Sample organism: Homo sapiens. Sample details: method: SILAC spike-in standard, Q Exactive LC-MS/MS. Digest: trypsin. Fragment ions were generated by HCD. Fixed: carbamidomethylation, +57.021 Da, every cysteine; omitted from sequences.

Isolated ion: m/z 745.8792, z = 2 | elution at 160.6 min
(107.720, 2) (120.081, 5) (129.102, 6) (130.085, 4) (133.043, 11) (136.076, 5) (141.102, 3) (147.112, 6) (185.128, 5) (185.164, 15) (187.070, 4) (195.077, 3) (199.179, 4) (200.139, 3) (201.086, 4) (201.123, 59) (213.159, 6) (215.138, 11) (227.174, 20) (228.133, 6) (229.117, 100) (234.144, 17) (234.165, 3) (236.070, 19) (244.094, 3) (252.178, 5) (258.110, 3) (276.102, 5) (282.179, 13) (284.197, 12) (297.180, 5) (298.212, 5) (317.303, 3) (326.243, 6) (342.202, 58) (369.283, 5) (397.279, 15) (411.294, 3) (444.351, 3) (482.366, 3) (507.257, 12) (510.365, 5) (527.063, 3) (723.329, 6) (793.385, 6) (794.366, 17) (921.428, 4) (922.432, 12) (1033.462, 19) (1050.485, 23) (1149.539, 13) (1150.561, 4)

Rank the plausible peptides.
DLLVQQASQ[Deamidated]CLSK
Reliability: confident

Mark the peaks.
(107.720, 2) [n/a] (120.081, 5) [n/a] (129.102, 6) [y1-H2O] (130.085, 4) [y1-NH3] (133.043, 11) [Imm-C(cam)] (136.076, 5) [n/a] (141.102, 3) [n/a] (147.112, 6) [y1] (185.128, 5) [n/a] (185.164, 15) [internal-LV-CO] (187.070, 4) [n/a] (195.077, 3) [n/a] (199.179, 4) [internal-LL-CO] (200.139, 3) [internal-VQ-CO] (201.086, 4) [n/a] (201.123, 59) [a2] (213.159, 6) [internal-LV] (215.138, 11) [n/a] (227.174, 20) [internal-LL] (228.133, 6) [internal-VQ] (229.117, 100) [b2] (234.144, 17) [y2] (234.165, 3) [n/a] (236.070, 19) [n/a] (244.094, 3) [n/a] (252.178, 5) [n/a] (258.110, 3) [n/a] (276.102, 5) [n/a] (282.179, 13) [n/a] (284.197, 12) [n/a] (297.180, 5) [n/a] (298.212, 5) [n/a] (317.303, 3) [n/a] (326.243, 6) [internal-LLV] (342.202, 58) [b3] (369.283, 5) [n/a] (397.279, 15) [n/a] (411.294, 3) [n/a] (444.351, 3) [n/a] (482.366, 3) [n/a] (507.257, 12) [y4] (510.365, 5) [n/a] (527.063, 3) [n/a] (723.329, 6) [y6] (793.385, 6) [n/a] (794.366, 17) [y7] (921.428, 4) [n/a] (922.432, 12) [y8] (1033.462, 19) [y9-NH3] (1050.485, 23) [y9] (1149.539, 13) [n/a] (1150.561, 4) [n/a]